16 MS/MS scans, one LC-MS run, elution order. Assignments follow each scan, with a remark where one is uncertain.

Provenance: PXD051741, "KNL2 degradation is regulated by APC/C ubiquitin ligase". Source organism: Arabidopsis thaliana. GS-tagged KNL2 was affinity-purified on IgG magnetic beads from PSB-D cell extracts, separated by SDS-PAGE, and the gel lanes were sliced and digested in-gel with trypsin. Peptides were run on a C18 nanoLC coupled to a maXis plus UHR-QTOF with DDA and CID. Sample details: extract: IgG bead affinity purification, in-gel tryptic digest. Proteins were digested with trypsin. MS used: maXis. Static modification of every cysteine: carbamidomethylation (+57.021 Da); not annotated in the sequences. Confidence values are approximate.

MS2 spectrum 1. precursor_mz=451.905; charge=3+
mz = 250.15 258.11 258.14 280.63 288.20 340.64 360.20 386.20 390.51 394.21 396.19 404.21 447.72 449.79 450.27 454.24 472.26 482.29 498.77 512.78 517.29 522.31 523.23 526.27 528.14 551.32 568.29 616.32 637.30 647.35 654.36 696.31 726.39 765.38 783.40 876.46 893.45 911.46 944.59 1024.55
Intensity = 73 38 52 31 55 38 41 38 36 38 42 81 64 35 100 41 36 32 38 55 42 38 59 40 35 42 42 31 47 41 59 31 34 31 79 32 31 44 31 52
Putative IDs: {"ISELQEHIQEK": "high"}
PTMs: none | Precursor neutral mass: 1352.693 Da
Peaks accounted for: 404.21 [y3 +QEK] | 517.29 [y4 +I] | 654.36 [y5 +H] | 783.40 [y6 +E] | 911.46 [y7 +Q] | 1024.55 [y8 +L] | 512.78 [y8^2+] | 258.14 [y2-18] | 386.20 [y3-18] | 250.15 [y4-18^2+] | 765.38 [y6-18] | 893.45 [y7-18] | 447.72 [y7-17^2+] | 568.29 [y9-18^2+] | 258.11 [QE internal]

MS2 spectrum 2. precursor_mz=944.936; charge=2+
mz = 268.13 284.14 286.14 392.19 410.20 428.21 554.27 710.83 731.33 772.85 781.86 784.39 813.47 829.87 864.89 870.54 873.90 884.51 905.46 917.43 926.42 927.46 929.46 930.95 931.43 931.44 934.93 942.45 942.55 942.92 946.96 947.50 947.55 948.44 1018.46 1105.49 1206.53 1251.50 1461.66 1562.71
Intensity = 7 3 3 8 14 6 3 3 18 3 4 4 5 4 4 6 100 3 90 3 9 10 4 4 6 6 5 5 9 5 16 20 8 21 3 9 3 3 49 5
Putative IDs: {"AAPSTPTGTSSGYSASSGFR": "fairly high"}
PTMs: none | Precursor neutral mass: 1887.857 Da
Peaks accounted for: 931.43 [y9] | 1018.46 [y10 +S] | 1105.49 [y11 +S] | 1206.53 [y12 +T] | 1461.66 [y15 +PTG] | 731.33 [y15^2+] | 1562.71 [y16 +T] | 781.86 [y16^2+] | 873.90 [y18^2+ +PS] | 428.21 [b5] | 784.39 [b9] | 772.85 [y16-18^2+] | 864.89 [y18-18^2+] | 410.20 [b5-18] | 268.13 [PST-18 internal] | 286.14 [PST internal]

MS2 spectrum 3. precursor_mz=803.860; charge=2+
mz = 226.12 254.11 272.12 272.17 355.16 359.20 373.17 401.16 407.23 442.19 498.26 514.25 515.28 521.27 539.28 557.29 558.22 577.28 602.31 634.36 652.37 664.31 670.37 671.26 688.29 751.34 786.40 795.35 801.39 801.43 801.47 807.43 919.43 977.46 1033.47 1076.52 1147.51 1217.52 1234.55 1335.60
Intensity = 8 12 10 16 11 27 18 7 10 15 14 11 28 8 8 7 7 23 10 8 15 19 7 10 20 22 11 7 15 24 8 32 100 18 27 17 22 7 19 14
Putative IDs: {"(ac)-ASATSNNPASSSMSPR": "high"}
PTMs: acetylation on the N-terminus | Precursor neutral mass: 1605.705 Da
Peaks accounted for: 272.17 [y2 +PR] | 359.20 [y3 +S] | 577.28 [y5 +SM] | 664.31 [y6 +S] | 751.34 [y7 +S] | 919.43 [y9 +PA] | 1033.47 [y10 +N] | 1147.51 [y11 +N] | 1234.55 [y12 +S] | 1335.60 [y13 +T] | 272.12 [b3 +(ac)-ASA] | 373.17 [b4 +T] | 688.29 [b7 +SNN] | 1217.52 [y12-17] | 254.11 [b3-18] | 355.16 [b4-18] | 442.19 [b5-18] | 671.26 [b7-17] | 795.35 [prec-17^2+]

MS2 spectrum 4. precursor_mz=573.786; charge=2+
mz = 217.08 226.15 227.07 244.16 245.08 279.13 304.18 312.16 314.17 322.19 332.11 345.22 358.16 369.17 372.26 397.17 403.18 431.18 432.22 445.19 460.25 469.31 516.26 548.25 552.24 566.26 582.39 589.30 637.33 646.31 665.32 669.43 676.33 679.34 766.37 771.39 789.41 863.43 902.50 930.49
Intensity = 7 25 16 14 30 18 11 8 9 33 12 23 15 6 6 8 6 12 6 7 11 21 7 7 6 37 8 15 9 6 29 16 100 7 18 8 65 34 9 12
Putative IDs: {"EDILSEDVAR": "high"}
PTMs: none | Precursor neutral mass: 1145.557 Da
Peaks accounted for: 345.22 [y3 +VAR] | 460.25 [y4 +D] | 589.30 [y5 +E] | 676.33 [y6 +S] | 789.41 [y7 +L] | 902.50 [y8 +I] | 245.08 [b2 +ED] | 358.16 [b3 +I] | 771.39 [y7-18] | 227.07 [b2-18] | 217.08 [a2] | 332.11 [SED internal] | 431.18 [SEDV internal] | 445.19 [LSED internal]

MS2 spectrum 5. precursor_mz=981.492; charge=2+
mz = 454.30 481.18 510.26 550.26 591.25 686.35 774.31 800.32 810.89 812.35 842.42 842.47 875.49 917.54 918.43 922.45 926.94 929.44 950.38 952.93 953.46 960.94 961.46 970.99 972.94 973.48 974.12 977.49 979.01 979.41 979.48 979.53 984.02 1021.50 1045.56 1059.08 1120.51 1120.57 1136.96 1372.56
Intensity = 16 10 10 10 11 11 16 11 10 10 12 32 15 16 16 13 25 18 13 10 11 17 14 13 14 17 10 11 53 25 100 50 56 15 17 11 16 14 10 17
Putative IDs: {"LIDNEKEYDPTLNELR": "low"}
Precursor neutral mass: 1960.969 Da
Peaks accounted for: 842.47 [y7] | 1120.57 [y9 +YD] | 810.89 [y13^2+] | 842.42 [b7] | 1120.51 [b9 +YD]

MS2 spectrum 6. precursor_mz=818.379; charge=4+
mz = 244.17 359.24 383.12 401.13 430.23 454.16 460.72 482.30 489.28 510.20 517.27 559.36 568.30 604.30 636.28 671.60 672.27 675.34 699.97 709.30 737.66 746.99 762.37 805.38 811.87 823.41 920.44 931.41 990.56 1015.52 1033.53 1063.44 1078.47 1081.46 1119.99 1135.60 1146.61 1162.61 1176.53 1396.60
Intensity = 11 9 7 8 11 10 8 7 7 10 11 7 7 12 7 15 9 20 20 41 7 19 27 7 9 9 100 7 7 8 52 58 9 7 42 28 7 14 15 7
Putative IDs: {"AHDADLHCVDWNPHDNNLILTGSADNTVR": "fairly high"}
PTMs: only the fixed ones | Precursor neutral mass: 3269.487 Da
Peaks accounted for: 489.28 [y4] | 604.30 [y5 +D] | 675.34 [y6 +A] | 762.37 [y7 +S] | 920.44 [y9 +TG] | 460.72 [y9^2+] | 1033.53 [y10 +L] | 517.27 [y10^2+] | 1146.61 [y11 +I] | 510.20 [b5]

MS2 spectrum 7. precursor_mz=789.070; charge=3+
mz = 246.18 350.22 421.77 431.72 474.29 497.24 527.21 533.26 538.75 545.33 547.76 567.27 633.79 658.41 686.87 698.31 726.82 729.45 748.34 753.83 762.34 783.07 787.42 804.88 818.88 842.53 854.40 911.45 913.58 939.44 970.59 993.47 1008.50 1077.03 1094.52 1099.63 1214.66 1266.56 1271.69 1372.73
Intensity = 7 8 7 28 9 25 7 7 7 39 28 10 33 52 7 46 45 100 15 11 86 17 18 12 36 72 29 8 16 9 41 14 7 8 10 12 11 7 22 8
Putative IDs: {"VLHFHNNMTGDEGALAIAEVVK": "high"}
PTMs: none | Taxon: Arabidopsis thaliana | Precursor neutral mass: 2364.188 Da
Peaks accounted for: 246.18 [y2 +VK] | 474.29 [y4 +EV] | 545.33 [y5 +A] | 658.41 [y6 +I] | 729.45 [y7 +A] | 842.53 [y8 +L] | 421.77 [y8^2+] | 913.58 [y9 +A] | 970.59 [y10 +G] | 1099.63 [y11 +E] | 1214.66 [y12 +D] | 1271.69 [y13 +G] | 1372.73 [y14 +T] | 686.87 [y14^2+] | 1008.50 [y19^2+] | 1077.03 [y20^2+ +H] | 350.22 [b3 +VLH] | 431.72 [b7^2+] | 993.47 [b8 +M] | 497.24 [b8^2+] | 1094.52 [b9 +T] | 547.76 [b9^2+] | 1266.56 [b11 +GD] | 633.79 [b11^2+] | 698.31 [b12^2+ +E] | 726.82 [b13^2+ +G] | 762.34 [b14^2+ +A] | 818.88 [b15^2+ +L] | 854.40 [b16^2+ +A] | 538.75 [b9-18^2+] | 567.27 [b10-18^2+] | 783.07 [prec-18^3+]

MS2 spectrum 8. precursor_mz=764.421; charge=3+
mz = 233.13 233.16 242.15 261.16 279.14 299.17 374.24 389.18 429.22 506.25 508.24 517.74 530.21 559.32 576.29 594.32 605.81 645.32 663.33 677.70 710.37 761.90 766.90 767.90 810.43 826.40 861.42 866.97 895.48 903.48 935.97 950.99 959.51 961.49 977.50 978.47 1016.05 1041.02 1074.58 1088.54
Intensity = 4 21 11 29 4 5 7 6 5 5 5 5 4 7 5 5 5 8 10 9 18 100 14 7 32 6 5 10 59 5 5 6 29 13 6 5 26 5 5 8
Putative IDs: {"FILQGISLPEEDRLPASLHR": "fairly high"}
PTMs: none | Precursor neutral mass: 2290.241 Da
Peaks accounted for: 710.37 [y12^2+] | 766.90 [y13^2+ +L] | 810.43 [y14^2+ +S] | 866.97 [y15^2+ +I] | 895.48 [y16^2+ +G] | 959.51 [y17^2+ +Q] | 1016.05 [y18^2+ +L] | 677.70 [y18^3+] | 261.16 [b2 +FI] | 374.24 [b3 +L] | 559.32 [b5 +QG] | 950.99 [y17-17^2+] | 233.16 [a2] | 242.15 [LQ internal] | 299.17 [LQG internal]

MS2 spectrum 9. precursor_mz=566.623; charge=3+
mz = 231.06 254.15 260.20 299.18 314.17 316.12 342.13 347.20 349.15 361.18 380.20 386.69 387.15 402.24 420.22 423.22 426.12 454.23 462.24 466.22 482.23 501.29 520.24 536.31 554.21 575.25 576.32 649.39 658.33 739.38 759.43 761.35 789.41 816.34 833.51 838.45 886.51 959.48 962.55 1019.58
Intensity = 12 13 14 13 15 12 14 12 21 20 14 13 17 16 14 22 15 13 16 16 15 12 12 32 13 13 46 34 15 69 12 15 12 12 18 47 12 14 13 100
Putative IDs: {"LGGFVDDGVVYGQLMK": "fairly high"}
PTMs: none | Precursor neutral mass: 1696.847 Da
Peaks accounted for: 576.32 [y5] | 739.38 [y6 +Y] | 838.45 [y7 +V] | 761.35 [b8] | 959.48 [b10 +VV] | 501.29 [y4-18] | 387.15 [VDDG internal]

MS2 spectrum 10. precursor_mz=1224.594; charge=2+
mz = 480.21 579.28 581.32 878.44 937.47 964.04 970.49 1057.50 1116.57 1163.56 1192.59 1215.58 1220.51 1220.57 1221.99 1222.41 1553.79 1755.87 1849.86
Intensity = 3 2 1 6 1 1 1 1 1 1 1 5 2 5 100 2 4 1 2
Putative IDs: {"EGVITVADGNTLDNELEVVEGM(ox)K": "low"}
Precursor neutral mass: 2447.173 Da
Peaks accounted for: 480.21 [y4] | 579.28 [y5 +V] | 1163.56 [y10] | 1849.86 [y17] | 1057.50 [b11] | 581.32 [b6-18] | 1192.59 [prec-64^2+] | 1215.58 [prec-18^2+]

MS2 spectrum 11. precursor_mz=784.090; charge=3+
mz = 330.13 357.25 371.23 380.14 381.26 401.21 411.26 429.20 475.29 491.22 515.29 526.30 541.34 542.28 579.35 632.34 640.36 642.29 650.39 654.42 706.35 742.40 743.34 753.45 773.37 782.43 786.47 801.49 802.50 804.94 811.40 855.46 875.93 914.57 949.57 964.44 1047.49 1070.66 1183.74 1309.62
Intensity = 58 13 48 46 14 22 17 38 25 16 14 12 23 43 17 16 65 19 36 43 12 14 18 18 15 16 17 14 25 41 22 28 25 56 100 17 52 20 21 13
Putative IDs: {"DVDVIVTPTTGMTAPVIPPDALK": "fairly high"}
PTMs: none | Precursor neutral mass: 2349.248 Da
Peaks accounted for: 640.36 [y6] | 753.45 [y7 +I] | 949.57 [y9 +PV] | 475.29 [y9^2+] | 804.94 [y16^2+] | 855.46 [y17^2+ +T] | 330.13 [b3 +DVD] | 429.20 [b4 +V] | 542.28 [b5 +I] | 742.40 [b7 +VT] | 401.21 [a4] | 411.26 [IVTP internal]

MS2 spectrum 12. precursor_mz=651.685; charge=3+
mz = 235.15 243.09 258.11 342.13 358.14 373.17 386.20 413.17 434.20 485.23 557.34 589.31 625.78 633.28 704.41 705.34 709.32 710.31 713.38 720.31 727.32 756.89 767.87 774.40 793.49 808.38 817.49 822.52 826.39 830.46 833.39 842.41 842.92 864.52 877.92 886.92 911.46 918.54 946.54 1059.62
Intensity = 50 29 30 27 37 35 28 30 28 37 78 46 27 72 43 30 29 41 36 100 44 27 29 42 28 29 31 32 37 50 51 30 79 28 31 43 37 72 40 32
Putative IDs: {"EQLSAIAPALEQLWQQK": "fairly high"}
PTMs: none | Precursor neutral mass: 1952.033 Da
Peaks accounted for: 589.31 [y4] | 830.46 [y6 +QL] | 258.11 [b2 +EQ] | 713.38 [b7] | 386.20 [y3-17]

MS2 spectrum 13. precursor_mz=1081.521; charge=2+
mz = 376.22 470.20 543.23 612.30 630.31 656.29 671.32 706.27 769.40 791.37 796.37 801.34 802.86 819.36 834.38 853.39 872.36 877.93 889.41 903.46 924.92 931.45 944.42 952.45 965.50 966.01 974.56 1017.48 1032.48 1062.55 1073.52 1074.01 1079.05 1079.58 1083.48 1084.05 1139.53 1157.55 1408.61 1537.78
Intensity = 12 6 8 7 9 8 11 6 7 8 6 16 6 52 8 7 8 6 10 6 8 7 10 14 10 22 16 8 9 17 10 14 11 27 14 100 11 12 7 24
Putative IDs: {"ITVANGPTFGCILM(ox)SDFFR": "low"}
Precursor neutral mass: 2161.027 Da
Peaks accounted for: 671.32 [y5] | 889.41 [y15^2+] | 924.92 [y16^2+ +A]

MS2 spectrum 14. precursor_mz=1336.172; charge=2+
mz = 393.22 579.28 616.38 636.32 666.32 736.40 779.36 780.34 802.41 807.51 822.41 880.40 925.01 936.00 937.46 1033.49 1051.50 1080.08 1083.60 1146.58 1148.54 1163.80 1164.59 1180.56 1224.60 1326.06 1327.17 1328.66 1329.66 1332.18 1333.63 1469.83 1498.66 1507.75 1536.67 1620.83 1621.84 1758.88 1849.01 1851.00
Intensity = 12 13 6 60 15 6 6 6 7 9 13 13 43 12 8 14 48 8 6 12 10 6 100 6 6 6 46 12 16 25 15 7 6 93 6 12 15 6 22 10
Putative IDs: {"SSYGAISNTGIIPVSSSLDSVGWFAR": "fairly high"}
PTMs: none | Precursor neutral mass: 2670.329 Da
Peaks accounted for: 393.22 [y3 +FAR] | 636.32 [y5 +GW] | 937.46 [y8 +DSV] | 1224.60 [y11 +SSL] | 1507.75 [y14 +PVS] | 1620.83 [y15 +I] | 579.28 [b6] | 780.34 [b8 +SN] | 1051.50 [b11 +TGI] | 1164.59 [b12 +I] | 802.41 [y15-17^2+] | 1033.49 [b11-18] | 1146.58 [b12-18] | 1327.17 [prec-18^2+] | 1621.84 [y15 13C]

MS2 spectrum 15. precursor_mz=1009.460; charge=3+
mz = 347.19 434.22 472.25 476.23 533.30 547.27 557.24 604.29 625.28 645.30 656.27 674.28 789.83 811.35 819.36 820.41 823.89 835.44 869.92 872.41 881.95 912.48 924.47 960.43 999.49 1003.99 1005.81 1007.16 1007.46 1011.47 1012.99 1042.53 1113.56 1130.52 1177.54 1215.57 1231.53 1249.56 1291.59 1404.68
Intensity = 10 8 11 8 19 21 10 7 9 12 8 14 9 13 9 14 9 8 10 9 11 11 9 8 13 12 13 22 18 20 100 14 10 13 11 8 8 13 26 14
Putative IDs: {"CSPDTLSFNNLMNQLCDNELLAEAEK": "fairly high"}
PTMs: only the fixed ones | Precursor neutral mass: 3025.358 Da
Peaks accounted for: 347.19 [y3 +AEK] | 476.23 [y4 +E] | 547.27 [y5 +A] | 1291.59 [y11] | 1404.68 [y12 +L] | 823.89 [y14^2+ +NQ] | 674.28 [b6] | 1249.56 [b11] | 999.49 [y9-17] | 1113.56 [y10-18] | 656.27 [b6-18] | 1231.53 [b11-18]

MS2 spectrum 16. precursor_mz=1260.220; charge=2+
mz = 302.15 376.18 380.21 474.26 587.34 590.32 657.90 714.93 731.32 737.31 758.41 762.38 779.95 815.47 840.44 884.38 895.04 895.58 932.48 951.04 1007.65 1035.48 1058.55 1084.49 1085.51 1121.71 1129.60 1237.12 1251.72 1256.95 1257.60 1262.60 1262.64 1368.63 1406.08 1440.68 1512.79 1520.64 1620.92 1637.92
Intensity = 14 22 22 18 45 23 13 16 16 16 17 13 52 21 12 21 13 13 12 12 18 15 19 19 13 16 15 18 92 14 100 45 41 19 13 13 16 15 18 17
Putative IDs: {"LPILVSLSALNEDQLVQVLTEPK": "low"}
Precursor neutral mass: 2518.425 Da
Peaks accounted for: 474.26 [y4] | 587.34 [y5 +L] | 1512.79 [y13] | 1007.65 [b10] | 1121.71 [b11 +N] | 840.44 [y15-17^2+] | 1251.72 [prec-17^2+]